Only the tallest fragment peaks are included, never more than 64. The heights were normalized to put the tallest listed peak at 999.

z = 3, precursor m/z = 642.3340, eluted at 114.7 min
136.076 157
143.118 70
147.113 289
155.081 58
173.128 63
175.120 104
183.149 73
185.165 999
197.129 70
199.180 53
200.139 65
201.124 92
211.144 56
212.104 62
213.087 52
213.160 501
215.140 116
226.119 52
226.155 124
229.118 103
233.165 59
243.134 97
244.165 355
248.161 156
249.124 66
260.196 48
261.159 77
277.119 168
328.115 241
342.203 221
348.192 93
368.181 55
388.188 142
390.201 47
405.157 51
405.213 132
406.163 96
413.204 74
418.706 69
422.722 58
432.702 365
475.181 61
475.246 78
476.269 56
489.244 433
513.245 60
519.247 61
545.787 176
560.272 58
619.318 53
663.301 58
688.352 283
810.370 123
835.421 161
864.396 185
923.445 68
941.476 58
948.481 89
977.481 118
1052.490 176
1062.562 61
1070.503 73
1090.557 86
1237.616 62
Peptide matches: {"HGDRTPAELLFPDDITK": "secure, 99%"}
Calculated monoisotopic mass: 1923.9690 Da; Precursor mass error: +5.8 ppm; Cleavages seen: 8 of 16; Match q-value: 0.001; Protein's organism: Caenorhabditis elegans; Observed mass: 1923.980 Da
Peak identities: y1 = 147.113 | y2 = 248.161 | internal-PDD = 328.115 | b7++ = 368.181 | b8++ = 432.702 | internal-FPDD = 475.181 | y4 = 476.269 | b9++ = 489.244 | b10++ = 545.787 | b11++ = 619.318 | y6 = 688.352 | y7 = 835.421 | b8 = 864.396 | b9 = 977.481 | b10 = 1090.557

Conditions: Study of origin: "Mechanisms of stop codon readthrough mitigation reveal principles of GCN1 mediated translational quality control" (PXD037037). The study covers Caenorhabditis elegans and Homo sapiens. Enzymatic digestion was performed using trypsin. Peptides were fragmented with HCD and the spectra were recorded on Q Exactive HF.